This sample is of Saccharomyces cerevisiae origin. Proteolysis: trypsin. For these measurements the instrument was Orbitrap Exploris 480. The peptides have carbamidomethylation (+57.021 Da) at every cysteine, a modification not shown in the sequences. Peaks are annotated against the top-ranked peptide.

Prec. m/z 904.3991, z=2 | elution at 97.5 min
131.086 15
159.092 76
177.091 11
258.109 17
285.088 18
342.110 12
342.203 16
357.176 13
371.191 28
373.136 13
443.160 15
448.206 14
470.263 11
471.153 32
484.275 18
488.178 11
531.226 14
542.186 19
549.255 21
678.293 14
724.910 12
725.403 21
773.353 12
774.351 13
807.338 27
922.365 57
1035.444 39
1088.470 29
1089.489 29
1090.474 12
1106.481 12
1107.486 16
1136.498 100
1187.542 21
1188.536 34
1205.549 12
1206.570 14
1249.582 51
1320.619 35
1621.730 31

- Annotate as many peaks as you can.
  448.206  y4
549.255  y5 +T
678.293  y6 +E
807.338  y7 +E
922.365  y8 +D
1035.444  y9 +I
1136.498  y10 +T
1249.582  y11 +L
1320.619  y12 +A
488.178  b4
773.353  b7 +ALT
285.088  b2-NH3
342.110  b3-NH3
471.153  b4-NH3
542.186  b5-NH3
258.109  internal GEA
371.191  internal GEAL
373.136  internal N[Deamidated]GEA
159.092  Imm-W

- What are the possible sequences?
  WN[Deamidated]GEALTIDEETGEDK (prob. 98%)

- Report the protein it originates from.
  Succinate dehydrogenase [ubiquinone] flavoprotein subunit, mitochondrial (SDH1, Q00711), residues 408 to 423.

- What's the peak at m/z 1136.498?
  You are looking at y10 at m/z 1136.498, which corresponds to the last 10 residues (TIDEETGEDK), charge 1+.